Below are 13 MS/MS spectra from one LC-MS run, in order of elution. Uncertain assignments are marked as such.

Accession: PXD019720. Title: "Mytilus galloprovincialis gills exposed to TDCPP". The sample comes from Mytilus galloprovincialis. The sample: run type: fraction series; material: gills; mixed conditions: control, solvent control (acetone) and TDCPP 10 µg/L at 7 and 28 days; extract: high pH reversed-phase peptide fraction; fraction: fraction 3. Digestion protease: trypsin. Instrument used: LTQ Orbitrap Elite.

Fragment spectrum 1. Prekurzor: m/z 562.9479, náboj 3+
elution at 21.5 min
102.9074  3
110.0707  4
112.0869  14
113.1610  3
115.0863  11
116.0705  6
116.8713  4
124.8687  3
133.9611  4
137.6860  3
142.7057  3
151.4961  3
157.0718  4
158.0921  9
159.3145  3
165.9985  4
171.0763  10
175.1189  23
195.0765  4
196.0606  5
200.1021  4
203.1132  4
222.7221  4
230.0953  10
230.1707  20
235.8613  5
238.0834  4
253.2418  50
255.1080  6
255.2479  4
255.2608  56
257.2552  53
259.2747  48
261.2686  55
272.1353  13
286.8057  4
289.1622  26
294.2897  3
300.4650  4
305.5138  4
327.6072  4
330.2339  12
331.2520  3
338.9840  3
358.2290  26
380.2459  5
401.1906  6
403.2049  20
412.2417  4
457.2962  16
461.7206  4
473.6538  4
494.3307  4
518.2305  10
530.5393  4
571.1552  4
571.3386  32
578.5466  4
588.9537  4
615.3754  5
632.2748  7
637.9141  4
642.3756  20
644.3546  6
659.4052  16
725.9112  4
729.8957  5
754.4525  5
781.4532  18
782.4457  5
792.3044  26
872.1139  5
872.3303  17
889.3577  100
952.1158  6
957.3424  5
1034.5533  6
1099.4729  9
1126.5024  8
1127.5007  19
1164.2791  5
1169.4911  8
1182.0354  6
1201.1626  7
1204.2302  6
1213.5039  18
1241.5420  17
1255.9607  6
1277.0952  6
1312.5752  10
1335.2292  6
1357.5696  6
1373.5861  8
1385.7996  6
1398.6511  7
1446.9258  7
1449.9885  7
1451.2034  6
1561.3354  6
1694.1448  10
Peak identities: 889.3577 y7; 571.3386 b3; 289.1622 y2; 358.2290 b1; 792.3044 y6; 175.1189 y1; 642.3756 b4; 230.1707 intact tag; 403.2049 y3; 781.4532 b5-NH3; 1213.5039 y10-NH3; 872.3303 y7-NH3; 457.2962 b2; 112.0869 imm(R-NH3); 272.1353 y2-NH3; 330.2339 a1; 518.2305 y4; 1312.5752 y11-NH3; 158.0921 y1-NH3; 1099.4729 y9-NH3; 632.2748 y5
Best hit: [TMT6plex]-QVNARPC[Carbamidomethyl]NN[Deamidated]NNR [fairly confident]

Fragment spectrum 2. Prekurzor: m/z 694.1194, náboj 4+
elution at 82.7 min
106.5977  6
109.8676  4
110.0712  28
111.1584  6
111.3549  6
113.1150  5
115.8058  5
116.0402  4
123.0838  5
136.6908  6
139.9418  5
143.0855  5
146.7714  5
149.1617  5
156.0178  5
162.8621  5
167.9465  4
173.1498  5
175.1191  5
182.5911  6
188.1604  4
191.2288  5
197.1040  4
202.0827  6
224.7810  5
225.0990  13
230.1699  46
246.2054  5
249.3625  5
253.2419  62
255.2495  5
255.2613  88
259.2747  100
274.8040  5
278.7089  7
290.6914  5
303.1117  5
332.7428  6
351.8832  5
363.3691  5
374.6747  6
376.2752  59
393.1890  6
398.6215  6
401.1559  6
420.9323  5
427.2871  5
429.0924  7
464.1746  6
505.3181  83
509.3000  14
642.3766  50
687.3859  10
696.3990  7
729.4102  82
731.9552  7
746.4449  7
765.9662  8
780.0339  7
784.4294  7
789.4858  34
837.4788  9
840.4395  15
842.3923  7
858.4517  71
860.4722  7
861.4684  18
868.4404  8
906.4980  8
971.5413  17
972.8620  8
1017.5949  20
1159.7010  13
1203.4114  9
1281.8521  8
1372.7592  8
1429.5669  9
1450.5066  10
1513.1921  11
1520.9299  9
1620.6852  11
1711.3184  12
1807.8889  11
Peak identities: 505.3181 y2; 729.4102 y4; 858.4517 y5; 376.2752 y1; 642.3766 y3; 230.1699 intact tag; 789.4858 b3; 110.0712 imm(H); 1017.5949 b5; 971.5413 y6; 840.4395 y5-H2O; 509.3000 b5^2+; 687.3859 b9^2+
Best hit: [TMT6plex]-K[TMT6plex]SDIN[Deamidated]GIADNNSNLESHEK[TMT6plex] [fairly confident]

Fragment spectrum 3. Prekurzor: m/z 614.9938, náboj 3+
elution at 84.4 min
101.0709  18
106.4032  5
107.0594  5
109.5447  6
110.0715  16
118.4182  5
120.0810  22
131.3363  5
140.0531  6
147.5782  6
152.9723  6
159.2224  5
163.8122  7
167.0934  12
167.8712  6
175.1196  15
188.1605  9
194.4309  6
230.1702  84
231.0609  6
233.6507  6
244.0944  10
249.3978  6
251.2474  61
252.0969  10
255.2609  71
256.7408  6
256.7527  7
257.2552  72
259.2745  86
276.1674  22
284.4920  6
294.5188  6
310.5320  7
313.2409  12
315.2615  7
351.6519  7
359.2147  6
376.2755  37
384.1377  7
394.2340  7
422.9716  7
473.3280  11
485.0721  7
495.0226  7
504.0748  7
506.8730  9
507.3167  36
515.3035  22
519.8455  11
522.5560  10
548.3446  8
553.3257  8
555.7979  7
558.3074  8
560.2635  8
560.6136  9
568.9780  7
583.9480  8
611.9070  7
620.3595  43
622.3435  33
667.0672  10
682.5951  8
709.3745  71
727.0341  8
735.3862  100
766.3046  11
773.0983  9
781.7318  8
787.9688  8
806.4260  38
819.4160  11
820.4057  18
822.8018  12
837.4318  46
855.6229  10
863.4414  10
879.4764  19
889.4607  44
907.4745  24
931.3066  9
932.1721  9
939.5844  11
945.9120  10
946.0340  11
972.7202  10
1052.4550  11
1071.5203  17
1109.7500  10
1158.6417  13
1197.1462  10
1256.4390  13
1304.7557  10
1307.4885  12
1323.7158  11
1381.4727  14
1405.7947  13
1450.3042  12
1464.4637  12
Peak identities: 735.3862 b4; 230.1702 intact tag; 709.3745 y4; 837.4318 y5; 889.4607 b6-H2O; 620.3595 b3; 806.4260 b5; 376.2755 y1; 507.3167 y2; 622.3435 y3; 907.4745 b6; 120.0810 imm(F); 879.4764 a6; 820.4057 y5-NH3; 101.0709 imm(Q); 819.4160 y5-H2O
Best hit: K[TMT6plex]FDDATVQSDMK[TMT6plex] [confident]

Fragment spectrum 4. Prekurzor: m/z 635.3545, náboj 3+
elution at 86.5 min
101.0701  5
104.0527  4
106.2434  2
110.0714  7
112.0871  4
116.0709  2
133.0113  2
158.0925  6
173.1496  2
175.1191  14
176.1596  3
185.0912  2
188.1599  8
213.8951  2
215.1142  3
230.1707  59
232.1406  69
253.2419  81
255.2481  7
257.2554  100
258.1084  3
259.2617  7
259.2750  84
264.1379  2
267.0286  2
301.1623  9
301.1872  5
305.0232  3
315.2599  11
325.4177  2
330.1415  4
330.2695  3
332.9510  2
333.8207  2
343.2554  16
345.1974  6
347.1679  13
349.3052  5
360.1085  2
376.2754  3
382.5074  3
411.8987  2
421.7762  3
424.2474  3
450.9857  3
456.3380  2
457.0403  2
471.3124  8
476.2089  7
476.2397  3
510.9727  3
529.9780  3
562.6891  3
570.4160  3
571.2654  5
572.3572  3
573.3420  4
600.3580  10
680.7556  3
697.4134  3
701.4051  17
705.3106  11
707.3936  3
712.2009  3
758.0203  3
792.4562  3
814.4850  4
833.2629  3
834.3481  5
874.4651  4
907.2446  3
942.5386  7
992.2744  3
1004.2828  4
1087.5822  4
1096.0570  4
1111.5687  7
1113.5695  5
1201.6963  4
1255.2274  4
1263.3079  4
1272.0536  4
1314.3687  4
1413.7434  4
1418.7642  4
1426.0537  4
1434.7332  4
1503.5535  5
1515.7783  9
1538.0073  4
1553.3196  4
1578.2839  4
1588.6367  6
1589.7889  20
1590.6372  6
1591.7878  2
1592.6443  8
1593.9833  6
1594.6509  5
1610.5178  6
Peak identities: 232.1406 y2; 230.1707 intact tag; 701.4051 b4; 343.2554 b1; 175.1191 y1; 347.1679 y3; 315.2599 a1; 600.3580 b3; 471.3124 b2; 942.5386 b6; 476.2089 y4; 158.0925 y1-NH3; 101.0701 imm(Q); 330.1415 y3-NH3; 814.4850 b5; 112.0871 imm(R-NH3); 215.1142 y2-NH3; 572.3572 a3
Best hit: [TMT6plex]-LQETIQK[TMT6plex]EEN[Deamidated]GR [fairly confident]

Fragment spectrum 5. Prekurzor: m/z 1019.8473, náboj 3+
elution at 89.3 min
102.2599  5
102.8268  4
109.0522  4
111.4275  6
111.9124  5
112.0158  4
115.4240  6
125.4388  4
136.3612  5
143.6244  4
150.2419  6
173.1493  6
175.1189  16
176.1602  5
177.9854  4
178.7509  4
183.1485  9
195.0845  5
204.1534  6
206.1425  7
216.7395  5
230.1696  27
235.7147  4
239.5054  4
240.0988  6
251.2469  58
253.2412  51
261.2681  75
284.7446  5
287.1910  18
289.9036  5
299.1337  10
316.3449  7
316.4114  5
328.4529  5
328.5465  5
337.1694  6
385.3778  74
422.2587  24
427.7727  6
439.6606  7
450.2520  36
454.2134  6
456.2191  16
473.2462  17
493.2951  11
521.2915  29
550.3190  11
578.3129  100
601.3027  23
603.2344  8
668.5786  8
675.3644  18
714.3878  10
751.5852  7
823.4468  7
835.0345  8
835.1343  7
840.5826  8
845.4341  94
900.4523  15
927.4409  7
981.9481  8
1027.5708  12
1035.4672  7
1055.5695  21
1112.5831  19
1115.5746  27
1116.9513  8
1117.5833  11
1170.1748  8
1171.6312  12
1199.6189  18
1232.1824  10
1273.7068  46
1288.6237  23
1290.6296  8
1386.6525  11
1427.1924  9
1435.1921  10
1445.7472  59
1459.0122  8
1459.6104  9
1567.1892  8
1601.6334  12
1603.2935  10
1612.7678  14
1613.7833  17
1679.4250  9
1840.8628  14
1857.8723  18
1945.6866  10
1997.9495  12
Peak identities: none
Best hit: unidentified

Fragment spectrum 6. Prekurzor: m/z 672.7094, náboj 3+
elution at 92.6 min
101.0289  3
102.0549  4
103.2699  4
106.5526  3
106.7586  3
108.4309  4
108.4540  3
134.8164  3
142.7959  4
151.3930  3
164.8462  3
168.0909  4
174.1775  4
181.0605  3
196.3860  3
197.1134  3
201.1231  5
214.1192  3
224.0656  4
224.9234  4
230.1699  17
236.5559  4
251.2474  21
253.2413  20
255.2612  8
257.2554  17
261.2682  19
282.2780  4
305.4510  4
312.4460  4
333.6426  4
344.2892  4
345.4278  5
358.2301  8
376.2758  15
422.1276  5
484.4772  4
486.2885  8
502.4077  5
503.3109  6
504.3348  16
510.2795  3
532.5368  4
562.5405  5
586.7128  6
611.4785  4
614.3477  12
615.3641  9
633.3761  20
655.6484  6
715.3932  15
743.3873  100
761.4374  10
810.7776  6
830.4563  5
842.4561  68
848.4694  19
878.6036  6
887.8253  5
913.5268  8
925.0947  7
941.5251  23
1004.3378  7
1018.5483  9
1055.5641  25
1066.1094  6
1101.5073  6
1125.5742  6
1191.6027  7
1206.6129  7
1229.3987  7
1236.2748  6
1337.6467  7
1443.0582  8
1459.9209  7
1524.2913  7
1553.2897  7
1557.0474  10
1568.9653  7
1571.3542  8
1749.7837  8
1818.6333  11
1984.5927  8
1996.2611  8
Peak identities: 743.3873 b4; 842.4561 b5; 1055.5641 b7; 941.5251 b6; 633.3761 y3; 848.4694 y5; 230.1699 intact tag; 504.3348 y2; 715.3932 a4; 376.2758 y1; 614.3477 b3; 761.4374 y4; 615.3641 y3-H2O; 913.5268 a6; 486.2885 b2; 358.2301 b1; 830.4563 y5-H2O; 201.1231 LS internal; 102.0549 imm(E); 214.1192 VN internal
Best hit: [TMT6plex]-QQQEVVNLSQEQK[TMT6plex] [confident]

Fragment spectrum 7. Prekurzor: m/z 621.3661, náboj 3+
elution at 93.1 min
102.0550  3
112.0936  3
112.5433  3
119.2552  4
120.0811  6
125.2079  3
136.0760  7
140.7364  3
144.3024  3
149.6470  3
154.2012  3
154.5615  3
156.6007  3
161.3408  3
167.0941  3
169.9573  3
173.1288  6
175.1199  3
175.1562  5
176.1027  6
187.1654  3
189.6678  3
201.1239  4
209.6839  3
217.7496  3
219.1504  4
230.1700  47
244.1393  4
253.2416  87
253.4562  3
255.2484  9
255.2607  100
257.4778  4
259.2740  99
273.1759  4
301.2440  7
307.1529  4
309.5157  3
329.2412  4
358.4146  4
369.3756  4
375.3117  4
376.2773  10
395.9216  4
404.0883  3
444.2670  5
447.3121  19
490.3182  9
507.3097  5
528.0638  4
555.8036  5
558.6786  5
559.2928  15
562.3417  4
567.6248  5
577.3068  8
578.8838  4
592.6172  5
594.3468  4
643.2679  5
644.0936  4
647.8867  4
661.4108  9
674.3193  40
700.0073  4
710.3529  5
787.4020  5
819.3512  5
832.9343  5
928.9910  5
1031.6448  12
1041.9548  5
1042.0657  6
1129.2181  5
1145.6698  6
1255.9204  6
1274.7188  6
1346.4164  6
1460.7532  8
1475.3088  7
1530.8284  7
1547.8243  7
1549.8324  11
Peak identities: 230.1700 intact tag; 674.3193 b4; 447.3121 y2; 559.2928 b3; 376.2773 y1; 661.4108 y4; 301.2440 a1; 444.2670 b2; 562.3417 y3; 329.2412 b1
Best hit: [TMT6plex]-VDDN[Deamidated]GK[TMT6plex]IVDAK[TMT6plex] [leaning]

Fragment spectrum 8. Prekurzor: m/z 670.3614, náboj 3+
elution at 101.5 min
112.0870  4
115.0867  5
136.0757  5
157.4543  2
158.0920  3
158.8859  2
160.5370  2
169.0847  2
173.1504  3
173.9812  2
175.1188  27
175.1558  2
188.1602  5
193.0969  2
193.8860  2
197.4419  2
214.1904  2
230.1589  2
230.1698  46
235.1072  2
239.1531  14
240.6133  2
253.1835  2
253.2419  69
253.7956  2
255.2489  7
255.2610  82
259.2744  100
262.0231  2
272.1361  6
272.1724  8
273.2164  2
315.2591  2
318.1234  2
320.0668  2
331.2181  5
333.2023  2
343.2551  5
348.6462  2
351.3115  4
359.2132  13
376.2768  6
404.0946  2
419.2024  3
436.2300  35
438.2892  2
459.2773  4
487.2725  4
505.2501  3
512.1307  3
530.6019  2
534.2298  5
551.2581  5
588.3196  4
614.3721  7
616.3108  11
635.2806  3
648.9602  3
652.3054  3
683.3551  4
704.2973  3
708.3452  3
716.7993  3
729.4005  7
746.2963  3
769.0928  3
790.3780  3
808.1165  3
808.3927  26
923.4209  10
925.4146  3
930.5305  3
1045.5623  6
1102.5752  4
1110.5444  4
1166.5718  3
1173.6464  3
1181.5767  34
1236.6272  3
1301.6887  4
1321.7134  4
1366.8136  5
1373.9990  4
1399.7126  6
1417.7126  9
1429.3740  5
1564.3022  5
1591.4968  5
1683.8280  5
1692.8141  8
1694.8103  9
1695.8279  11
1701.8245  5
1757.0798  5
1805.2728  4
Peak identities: 230.1698 intact tag; 436.2300 y3; 175.1188 y1; 808.3927 y7; 359.2132 b1; 616.3108 b3; 923.4209 y8; 729.4005 b4; 272.1361 y2-NH3; 331.2181 a1; 534.2298 y4-NH3; 551.2581 y4; 487.2725 b2; 459.2773 a2; 112.0870 imm(R-NH3); 588.3196 a3; 419.2024 y3-NH3; 635.2806 y5-NH3; 158.0920 y1-NH3; 790.3780 y7-H2O; 652.3054 y5
Best hit: [TMT6plex]-EQELK[TMT6plex]DGVTN[Deamidated]FNR [confident]

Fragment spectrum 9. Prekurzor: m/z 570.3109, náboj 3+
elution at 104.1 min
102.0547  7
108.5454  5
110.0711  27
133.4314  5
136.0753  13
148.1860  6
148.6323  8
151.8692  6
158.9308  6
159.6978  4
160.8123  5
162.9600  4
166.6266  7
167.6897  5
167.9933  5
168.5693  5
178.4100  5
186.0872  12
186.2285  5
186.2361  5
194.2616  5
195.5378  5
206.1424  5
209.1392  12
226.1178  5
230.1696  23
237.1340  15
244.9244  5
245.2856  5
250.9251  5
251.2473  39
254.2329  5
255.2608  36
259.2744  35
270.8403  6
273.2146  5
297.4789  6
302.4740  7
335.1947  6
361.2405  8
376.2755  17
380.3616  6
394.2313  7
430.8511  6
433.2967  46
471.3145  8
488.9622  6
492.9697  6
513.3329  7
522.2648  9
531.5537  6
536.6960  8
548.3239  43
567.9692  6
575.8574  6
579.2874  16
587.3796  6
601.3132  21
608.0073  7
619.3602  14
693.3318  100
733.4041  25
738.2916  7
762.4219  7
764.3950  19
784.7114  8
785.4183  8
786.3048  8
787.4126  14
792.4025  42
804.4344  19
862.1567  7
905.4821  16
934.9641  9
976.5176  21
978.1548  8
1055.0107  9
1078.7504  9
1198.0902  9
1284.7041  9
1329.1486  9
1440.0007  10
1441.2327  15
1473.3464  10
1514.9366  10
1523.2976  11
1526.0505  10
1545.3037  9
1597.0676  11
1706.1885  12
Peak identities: 693.3318 b7; 433.2967 y2; 548.3239 y3; 792.4025 b8; 110.0711 imm(H); 733.4041 y5; 230.1696 intact tag; 976.5176 b10; 804.4344 y6; 376.2755 y1; 579.2874 b6; 905.4821 b9; 237.1340 b2; 787.4126 y6-NH3; 619.3602 y4; 209.1392 a2; 522.2648 b5
Best hit: HVGDLGNVLANADGK[TMT6plex] [confident]

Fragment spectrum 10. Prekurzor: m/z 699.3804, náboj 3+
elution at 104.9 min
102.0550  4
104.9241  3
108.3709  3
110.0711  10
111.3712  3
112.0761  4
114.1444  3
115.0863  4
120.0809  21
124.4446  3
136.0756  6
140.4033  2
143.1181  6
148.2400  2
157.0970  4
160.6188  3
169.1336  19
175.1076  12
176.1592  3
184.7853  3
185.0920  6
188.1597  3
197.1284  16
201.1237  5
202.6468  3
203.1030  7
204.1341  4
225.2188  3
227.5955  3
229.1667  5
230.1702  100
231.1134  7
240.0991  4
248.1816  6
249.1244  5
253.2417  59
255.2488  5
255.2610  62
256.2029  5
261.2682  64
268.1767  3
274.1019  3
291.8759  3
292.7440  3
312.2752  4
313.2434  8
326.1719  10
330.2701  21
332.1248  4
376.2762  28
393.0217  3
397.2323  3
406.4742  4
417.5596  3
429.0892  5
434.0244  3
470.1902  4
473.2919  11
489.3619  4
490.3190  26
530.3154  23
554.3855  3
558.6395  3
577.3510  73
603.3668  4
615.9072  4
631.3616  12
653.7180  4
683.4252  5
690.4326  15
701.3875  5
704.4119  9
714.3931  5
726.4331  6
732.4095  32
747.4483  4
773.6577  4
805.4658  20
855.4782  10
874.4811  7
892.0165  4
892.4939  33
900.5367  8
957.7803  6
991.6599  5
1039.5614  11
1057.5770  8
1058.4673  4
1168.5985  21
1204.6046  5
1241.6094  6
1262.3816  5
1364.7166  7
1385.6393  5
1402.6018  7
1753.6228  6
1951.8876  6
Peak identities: 230.1702 intact tag; 577.3510 y3; 892.4939 y6; 732.4095 b5; 376.2762 y1; 490.3190 y2; 530.3154 GDK[TMT6plex] internal; 120.0809 imm(F); 1168.5985 y8; 805.4658 y5; 690.4326 y4; 631.3616 TGDK[TMT6plex] internal; 175.1076 a2; 473.2919 y2-NH3; 1039.5614 y7; 326.1719 PVE internal; 704.4119 a5; 1057.5770 b8; 203.1030 b2; 1364.7166 y10; 874.4811 y6-H2O; 185.0920 b2-H2O; 683.4252 K[TMT6plex]PVE internal; 714.3931 b5-H2O; 102.0550 imm(E); 554.3855 K[TMT6plex]PV internal; 274.1019 TGD internal
Best hit: TTGDK[TMT6plex]PVEFSDLSNK[TMT6plex] [confident]

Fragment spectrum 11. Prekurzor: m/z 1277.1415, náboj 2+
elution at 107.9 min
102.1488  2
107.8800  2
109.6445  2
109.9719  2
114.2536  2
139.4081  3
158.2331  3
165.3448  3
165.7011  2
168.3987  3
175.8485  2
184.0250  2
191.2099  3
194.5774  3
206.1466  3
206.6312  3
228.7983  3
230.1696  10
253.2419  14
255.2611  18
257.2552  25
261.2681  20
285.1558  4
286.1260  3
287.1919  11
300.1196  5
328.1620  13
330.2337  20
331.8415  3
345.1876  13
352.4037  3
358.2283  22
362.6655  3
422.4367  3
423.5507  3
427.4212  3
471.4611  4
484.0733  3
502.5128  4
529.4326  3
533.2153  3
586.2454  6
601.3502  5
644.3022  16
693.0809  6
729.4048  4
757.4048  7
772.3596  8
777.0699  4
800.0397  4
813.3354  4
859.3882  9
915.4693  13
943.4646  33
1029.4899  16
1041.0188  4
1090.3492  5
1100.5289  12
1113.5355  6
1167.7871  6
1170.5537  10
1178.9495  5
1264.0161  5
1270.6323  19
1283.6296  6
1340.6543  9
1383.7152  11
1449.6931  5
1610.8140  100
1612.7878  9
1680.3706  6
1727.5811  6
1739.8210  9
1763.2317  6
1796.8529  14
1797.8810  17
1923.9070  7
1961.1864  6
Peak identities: 1610.8140 y18; 943.4646 b8; 358.2283 b2; 330.2337 a2; 1270.6323 y14; 1029.4899 y11; 644.3022 y6; 1796.8529 y20; 345.1876 y3; 915.4693 a8; 328.1620 y3-NH3; 1100.5289 y12; 1383.7152 y15; 287.1919 b1; 230.1696 intact tag; 1170.5537 b11; 859.3882 y9; 1340.6543 b13; 772.3596 y8; 757.4048 b6; 1113.5355 b10; 1283.6296 b12; 586.2454 P[Oxidation]GTQGE internal; 300.1196 GEP[Oxidation] internal; 285.1558 GGIG internal; 729.4048 a6
Best hit: [TMT6plex]-GAP[Oxidation]GTQGEP[Oxidation]GGIGLAGISGAP[Oxidation]GEP[Oxidation]GR [leaning]

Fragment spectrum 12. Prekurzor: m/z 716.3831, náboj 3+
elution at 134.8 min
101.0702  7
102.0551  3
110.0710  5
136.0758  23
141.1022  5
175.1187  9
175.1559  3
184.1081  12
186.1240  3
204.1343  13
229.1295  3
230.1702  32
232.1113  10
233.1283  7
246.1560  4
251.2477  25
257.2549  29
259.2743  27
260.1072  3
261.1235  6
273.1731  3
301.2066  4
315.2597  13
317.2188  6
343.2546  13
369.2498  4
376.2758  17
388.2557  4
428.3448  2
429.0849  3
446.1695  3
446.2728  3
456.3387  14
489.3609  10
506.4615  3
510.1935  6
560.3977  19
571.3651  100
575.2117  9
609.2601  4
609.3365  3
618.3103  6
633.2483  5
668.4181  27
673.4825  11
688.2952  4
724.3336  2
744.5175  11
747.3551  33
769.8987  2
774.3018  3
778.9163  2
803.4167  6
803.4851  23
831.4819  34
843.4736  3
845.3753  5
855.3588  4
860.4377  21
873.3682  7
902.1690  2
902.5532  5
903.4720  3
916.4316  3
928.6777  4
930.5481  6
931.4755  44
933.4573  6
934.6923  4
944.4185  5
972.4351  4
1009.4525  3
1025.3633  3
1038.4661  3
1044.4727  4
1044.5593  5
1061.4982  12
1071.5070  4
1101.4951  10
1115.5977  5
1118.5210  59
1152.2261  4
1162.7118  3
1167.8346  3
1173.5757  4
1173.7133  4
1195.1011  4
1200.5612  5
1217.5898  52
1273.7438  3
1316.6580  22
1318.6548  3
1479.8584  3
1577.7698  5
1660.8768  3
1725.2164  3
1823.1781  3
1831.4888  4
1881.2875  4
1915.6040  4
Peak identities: 571.3651 b3; 1118.5210 y9; 1217.5898 y10; 831.4819 b5; 230.1702 intact tag; 668.4181 b4; 803.4851 a5; 136.0758 imm(Y); 1316.6580 y11; 456.3387 b2; 315.2597 a1; 343.2546 b1; 1061.4982 y8; 1101.4951 y9-NH3; 175.1187 y1; 233.1283 PY-CO internal; 510.1935 GEEH[Carbamidomethyl] internal; 803.4167 y6; 261.1235 PY internal; 930.5481 b6; 1200.5612 y10-NH3; 110.0710 imm(H); 902.5532 a6; 1044.4727 y8-NH3; 246.1560 y2; 102.0551 imm(E); 229.1295 y2-NH3; 446.2728 y4; 609.3365 y5; 428.3448 a2; 769.8987 b11^2+
Best hit: [TMT6plex]-ILDPYVVGEEH[Carbamidomethyl]YTVAR [leaning]

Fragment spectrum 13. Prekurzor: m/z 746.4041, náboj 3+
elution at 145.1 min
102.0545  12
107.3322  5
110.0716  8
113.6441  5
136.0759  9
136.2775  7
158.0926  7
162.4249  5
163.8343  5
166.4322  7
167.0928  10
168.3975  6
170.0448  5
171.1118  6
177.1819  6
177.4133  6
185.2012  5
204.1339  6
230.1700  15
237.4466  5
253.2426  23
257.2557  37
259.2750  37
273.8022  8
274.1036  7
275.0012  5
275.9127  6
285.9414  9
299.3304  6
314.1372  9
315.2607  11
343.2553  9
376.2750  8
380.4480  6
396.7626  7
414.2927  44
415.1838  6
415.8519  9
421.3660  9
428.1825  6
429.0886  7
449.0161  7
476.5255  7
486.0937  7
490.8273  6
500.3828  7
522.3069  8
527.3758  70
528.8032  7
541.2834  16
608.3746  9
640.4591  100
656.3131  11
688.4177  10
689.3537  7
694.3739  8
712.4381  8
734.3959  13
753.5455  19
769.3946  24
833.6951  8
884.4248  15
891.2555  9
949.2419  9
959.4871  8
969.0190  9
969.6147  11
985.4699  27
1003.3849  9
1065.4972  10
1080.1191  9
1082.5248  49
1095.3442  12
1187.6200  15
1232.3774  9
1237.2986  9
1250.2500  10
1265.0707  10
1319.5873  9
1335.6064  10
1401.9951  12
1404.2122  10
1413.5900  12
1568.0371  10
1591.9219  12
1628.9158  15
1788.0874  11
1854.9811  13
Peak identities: 640.4591 b4; 527.3758 b3; 1082.5248 y9; 414.2927 b2; 985.4699 y8; 769.3946 y6; 753.5455 b5; 541.2834 y4; 884.4248 y7; 230.1700 intact tag; 102.0545 imm(E); 656.3131 y5; 315.2607 a1; 969.6147 b7; 1065.4972 y9-NH3; 343.2553 b1; 314.1372 PTD internal; 110.0716 imm(H); 274.1036 TDG internal; 158.0926 y1-NH3; 415.1838 DIDA internal
Best hit: [TMT6plex]-IAIIITDGEPTDIDATH[Carbamidomethyl]R [leaning]